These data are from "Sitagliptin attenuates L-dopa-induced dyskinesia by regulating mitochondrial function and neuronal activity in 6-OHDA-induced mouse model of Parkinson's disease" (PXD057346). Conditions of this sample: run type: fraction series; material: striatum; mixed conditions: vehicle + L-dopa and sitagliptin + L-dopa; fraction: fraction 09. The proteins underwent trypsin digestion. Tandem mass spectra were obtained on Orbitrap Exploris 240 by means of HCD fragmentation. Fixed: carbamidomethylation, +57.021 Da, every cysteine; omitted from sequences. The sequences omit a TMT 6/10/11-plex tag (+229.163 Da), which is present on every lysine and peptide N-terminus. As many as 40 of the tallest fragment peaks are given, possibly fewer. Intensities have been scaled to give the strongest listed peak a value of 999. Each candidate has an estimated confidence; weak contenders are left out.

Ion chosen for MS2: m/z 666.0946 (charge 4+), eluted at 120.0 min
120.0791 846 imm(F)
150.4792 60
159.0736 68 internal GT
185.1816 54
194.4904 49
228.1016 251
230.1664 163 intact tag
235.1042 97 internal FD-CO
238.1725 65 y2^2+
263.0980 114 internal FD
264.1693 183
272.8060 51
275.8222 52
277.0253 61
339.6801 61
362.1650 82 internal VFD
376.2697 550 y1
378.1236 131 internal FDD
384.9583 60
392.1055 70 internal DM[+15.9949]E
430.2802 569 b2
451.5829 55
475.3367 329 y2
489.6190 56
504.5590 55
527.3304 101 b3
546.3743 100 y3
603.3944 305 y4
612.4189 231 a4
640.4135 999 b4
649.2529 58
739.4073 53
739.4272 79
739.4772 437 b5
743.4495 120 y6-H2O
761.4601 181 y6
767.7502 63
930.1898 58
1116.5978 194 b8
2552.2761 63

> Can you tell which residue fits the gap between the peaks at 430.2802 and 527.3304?
The match is proline (P): gap 97.0502, residue mass 97.0528.

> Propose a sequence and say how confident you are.
1. SLPIVFDDFVDM[+15.9949]EFGTGAVK, probability 0.99

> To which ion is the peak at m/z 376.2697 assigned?
At m/z 376.2697 the ion is y1, which denotes the last residue (K), charge 1+.

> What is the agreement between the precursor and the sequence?
Theoretical m/z = 666.1026, thus error = -12.0 ppm.

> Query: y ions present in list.
y1, y2, y3, y4 and y6.